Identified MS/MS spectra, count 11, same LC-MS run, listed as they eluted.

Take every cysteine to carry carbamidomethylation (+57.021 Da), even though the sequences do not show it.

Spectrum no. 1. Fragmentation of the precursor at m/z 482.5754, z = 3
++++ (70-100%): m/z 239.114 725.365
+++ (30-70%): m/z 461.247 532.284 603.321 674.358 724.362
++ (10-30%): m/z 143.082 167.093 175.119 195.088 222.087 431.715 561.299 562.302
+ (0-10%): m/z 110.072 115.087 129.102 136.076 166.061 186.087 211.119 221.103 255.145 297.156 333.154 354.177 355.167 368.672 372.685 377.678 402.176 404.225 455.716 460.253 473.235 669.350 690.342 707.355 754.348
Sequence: EGK(gg)ANSAAAAGQTR, 0.90
Modifications: a diglycine remnant of ubiquitin on K3
From protein: Uncharacterized protein (A0A0F7SGU8)
Matched peaks: y4 = 461.25, y5 = 532.28, y6 = 603.32, y7 = 674.36, y1 = 175.12, b7-H2O^2 = 377.68, b7-H2O = 754.35, y3 = 404.23

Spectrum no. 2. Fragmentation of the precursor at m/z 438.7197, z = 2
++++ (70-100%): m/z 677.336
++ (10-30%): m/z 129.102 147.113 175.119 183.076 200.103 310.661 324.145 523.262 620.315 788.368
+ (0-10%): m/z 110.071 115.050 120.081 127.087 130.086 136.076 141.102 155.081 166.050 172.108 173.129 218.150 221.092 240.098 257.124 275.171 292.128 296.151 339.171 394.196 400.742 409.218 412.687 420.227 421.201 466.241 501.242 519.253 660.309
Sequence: AQGPGGAYR, 0.99
Modifications: none
From protein: 40s ribosomal protein s10 (A0A0F7SJT0)
Matched peaks: y7 = 677.34, y6 = 620.32, b2 = 200.10, b2-NH3 = 183.08, y6^2 = 310.66, y5 = 523.26, y8-NH3 = 788.37, y1 = 175.12, y4 = 466.24, b3 = 257.12, int(GP) = 155.08, y7-NH3 = 660.31, Y immonium = 136.08, int(GP-CO) = 127.09, y7^2 = 339.17, a2 = 172.11, b3-NH3 = 240.10, y3 = 409.22, int(GAY) = 292.13, int(GG) = 115.05

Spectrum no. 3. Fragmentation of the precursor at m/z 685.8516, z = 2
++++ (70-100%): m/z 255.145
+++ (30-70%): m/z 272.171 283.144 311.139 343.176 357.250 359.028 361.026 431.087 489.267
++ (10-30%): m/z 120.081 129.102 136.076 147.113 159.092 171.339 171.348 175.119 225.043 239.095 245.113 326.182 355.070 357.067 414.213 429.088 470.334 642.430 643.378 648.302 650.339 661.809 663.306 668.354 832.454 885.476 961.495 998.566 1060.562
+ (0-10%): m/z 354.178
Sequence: FYVETK(gg)PSTGK, 0.99
Modifications: a diglycine remnant of ubiquitin on K6
From protein: Transcriptional regulator (paiB, A0A0F7SVT5)
Matched peaks: a2 = 283.14, b2 = 311.14, y5 = 489.27, y9 = 1060.56, y8 = 961.50, F immonium = 120.08, Y immonium = 136.08, y1-H2O = 129.10, y7 = 832.45, y1 = 147.11

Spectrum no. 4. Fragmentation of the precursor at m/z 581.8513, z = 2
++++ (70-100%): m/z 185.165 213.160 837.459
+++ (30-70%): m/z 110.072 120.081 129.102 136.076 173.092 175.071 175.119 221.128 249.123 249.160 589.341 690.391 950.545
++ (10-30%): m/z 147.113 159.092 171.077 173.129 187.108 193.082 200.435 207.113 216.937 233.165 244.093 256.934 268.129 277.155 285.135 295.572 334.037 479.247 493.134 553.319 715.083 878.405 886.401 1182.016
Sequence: VIIFTATK(gg)R, 0.99
Modifications: a diglycine remnant of ubiquitin on K8
From protein: ATP-dependent RNA helicase DBP2-A (A0A0F7SPJ4)
Matched peaks: b2 = 213.16, y6 = 837.46, a2 = 185.17, y5 = 690.39, y7 = 950.55, y1 = 175.12, F immonium = 120.08, y4 = 589.34

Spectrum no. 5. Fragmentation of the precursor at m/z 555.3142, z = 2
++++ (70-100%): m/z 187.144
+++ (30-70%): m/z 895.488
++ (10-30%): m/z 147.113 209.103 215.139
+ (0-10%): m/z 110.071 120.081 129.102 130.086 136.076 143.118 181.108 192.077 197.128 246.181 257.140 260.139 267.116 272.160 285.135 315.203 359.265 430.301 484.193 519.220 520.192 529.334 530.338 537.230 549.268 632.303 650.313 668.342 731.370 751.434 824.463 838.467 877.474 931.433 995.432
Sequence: TLGSGTYAIVK, 0.99
Modifications: none
From protein: Pkinase-domain-containing protein (A0A0F7SSJ0)
Matched peaks: a2 = 187.14, y9 = 895.49, b2 = 215.14, y1 = 147.11, y1-H2O = 129.10, Y immonium = 136.08, y1-NH3 = 130.09, y2 = 246.18, y8 = 838.47, y7 = 751.43, b2-H2O = 197.13, y3 = 359.27, y9-H2O = 877.47, b3 = 272.16, y4 = 430.30

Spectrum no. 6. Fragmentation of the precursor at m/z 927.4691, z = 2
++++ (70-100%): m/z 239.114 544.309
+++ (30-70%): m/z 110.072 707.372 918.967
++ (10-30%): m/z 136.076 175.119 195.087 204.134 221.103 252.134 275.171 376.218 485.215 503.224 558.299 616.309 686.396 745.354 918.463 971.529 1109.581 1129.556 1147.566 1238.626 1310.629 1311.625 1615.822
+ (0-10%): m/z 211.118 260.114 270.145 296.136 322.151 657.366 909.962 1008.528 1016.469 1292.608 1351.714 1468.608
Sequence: HTTYIETSTIYPATAGK, 0.99
Modifications: none
From protein: Related to 2-hydroxy-3-oxopropionate reductase (A0A0F7SP91)
Matched peaks: y6 = 544.31, b2 = 239.11, H immonium = 110.07, y7 = 707.37, precursor-H2O^2 iso1 = 918.97, precursor-H2O^2 = 918.46, y2 = 204.13, y4 = 376.22, y3 = 275.17, b5 = 616.31, b2-H2O = 221.10, y12 = 1238.63, y15 = 1615.82, b4 = 503.22, b11 iso1 = 1311.63, b10-H2O = 1129.56, b11 = 1310.63, b4-H2O = 485.22, y11 = 1109.58, int(PAT-H2O) = 252.13, b6 = 745.35, b10 = 1147.57, Y immonium = 136.08, y13 = 1351.71, a2 = 211.12, b11-H2O = 1292.61, b9-H2O = 1016.47, int(PAT) = 270.15, b3-H2O = 322.15, y10 = 1008.53

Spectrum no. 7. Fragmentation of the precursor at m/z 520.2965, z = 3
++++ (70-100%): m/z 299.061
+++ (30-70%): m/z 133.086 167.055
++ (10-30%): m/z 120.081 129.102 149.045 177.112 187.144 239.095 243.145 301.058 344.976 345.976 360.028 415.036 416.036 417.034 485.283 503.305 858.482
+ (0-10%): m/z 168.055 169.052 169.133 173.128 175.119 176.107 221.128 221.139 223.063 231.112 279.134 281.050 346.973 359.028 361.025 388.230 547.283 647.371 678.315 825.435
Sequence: FTQPVKPYLPAAAR, 0.90
Modifications: none
From protein: Surf4-domain-containing protein (A0A0F7SYE4)
Matched peaks: y5 = 485.28, y8 = 858.48, F immonium = 120.08, y5^2 = 243.15, y12-NH3^2 = 647.37, b2-H2O = 231.11, a2 = 221.13, y1 = 175.12, y4 = 388.23

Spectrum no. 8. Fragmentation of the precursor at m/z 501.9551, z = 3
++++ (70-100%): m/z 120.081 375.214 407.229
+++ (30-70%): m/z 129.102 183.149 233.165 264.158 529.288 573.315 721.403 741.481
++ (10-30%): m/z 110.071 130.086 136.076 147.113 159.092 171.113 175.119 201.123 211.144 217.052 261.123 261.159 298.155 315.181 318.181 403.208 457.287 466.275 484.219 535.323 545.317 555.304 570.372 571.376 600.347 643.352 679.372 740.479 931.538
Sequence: RAFPTPIWKPYK, 0.99
Modifications: none
From protein: ATPase, F0 complex, subunit J (A0A0F7SMS7)
Matched peaks: b3 = 375.21, F immonium = 120.08, y3 = 407.23, b5 = 573.32, y1-H2O = 129.10, int(PI-CO) = 183.15, y5 = 721.40, b5-H2O = 555.30, y7 = 931.54, y7^2 = 466.28, W immonium = 159.09, y1 = 147.11, Y immonium = 136.08, int(WK) = 315.18, a5 = 545.32, y4 = 535.32, y1-NH3 = 130.09, int(PI) = 211.14, int(PY) = 261.12, b11^2 = 679.37
Further peaks fit a co-eluting peptide: LFGLLGRPK/2 at m/z 500.82, with b2 = 261.16, b3 = 318.18, y4 = 457.29, y5 = 570.37, y7 = 740.48

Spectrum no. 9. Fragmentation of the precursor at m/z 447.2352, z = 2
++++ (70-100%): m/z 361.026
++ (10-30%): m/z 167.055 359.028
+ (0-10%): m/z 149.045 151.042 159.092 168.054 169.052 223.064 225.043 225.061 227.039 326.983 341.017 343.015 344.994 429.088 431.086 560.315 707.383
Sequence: WFGLGASR, 0.90
Modifications: none
From protein: Mitochondrial import inner membrane translocase subunit TIM50 (A0A0F7SPV7)
Matched peaks: y6 = 560.32, y7 = 707.38, W immonium = 159.09

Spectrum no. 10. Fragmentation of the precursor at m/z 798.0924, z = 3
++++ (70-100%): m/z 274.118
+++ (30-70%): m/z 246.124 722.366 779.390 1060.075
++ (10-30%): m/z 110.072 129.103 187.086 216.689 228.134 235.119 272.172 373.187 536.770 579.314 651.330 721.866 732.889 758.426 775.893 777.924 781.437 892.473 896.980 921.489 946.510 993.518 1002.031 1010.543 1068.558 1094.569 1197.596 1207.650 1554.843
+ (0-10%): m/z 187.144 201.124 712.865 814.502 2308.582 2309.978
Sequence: SWVQVTHPHILTTLGASSTTAGK, 0.99
Modifications: none
From protein: non-specific serine/threonine protein kinase (A0A0F7SPY4)
Matched peaks: b2 = 274.12, y9 = 779.39, a2 = 246.12, y21^2 = 1060.08, y8 = 722.37, y12 = 1094.57, y19^2 = 946.51, H immonium = 110.07, b3 = 373.19, b9^2 = 536.77, y10 = 892.47, int(VQ) = 228.13, y13 = 1207.65, y20-NH3^2 = 1002.03, y18^2 = 896.98, int(HP) = 235.12, y16^2 = 777.92, y11 = 993.52, y7 = 651.33, y20^2 = 1010.54, y1-H2O = 129.10, y16 = 1554.84, int(VT) = 201.12

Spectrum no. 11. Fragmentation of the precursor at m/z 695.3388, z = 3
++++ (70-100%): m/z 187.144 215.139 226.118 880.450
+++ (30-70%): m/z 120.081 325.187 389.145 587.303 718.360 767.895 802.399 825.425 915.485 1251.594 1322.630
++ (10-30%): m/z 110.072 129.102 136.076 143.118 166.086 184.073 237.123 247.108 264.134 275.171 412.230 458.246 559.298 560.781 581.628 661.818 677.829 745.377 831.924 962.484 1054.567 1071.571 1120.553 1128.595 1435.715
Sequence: QYNASTGSFGGVIGWFHGAK, 0.90
Modifications: none
From protein: Molecular chaperone (DnaJ superfamily) (A0A0F7SNW8)
Matched peaks: y7 = 802.40, b3-NH3 = 389.15, F immonium = 120.08, y8 = 915.49, y4 = 412.23, y3 = 275.17, y11 = 1128.60, a2 = 264.13, y1-H2O = 129.10, y5 = 559.30, y6 = 745.38, Y immonium = 136.08, H immonium = 110.07, y8^2 = 458.25, y10 = 1071.57

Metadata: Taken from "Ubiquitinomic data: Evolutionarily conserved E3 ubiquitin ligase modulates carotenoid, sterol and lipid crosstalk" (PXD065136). Taxonomy: Phaffia rhodozyma. The study asks how the E3 ubiquitin ligase PTR1 regulates carotenoid, sterol and lipid metabolism in the astaxanthin-producing yeast Xanthophyllomyces dendrorhous. Ubiquitinated peptides from wild-type strain CBS 6938 cells were compared with those from a PTR1-disrupted mutant. Conditions of this sample: strain: CBS 6938; genotype: wild type; material: cells; time: 12 h culture; extract: K-ε-GG ubiquitin remnant peptide enrichment. The peptides come from proteins digested with trypsin. The mass spectrometer used was Q Exactive HF-X, with HCD as the fragmentation method.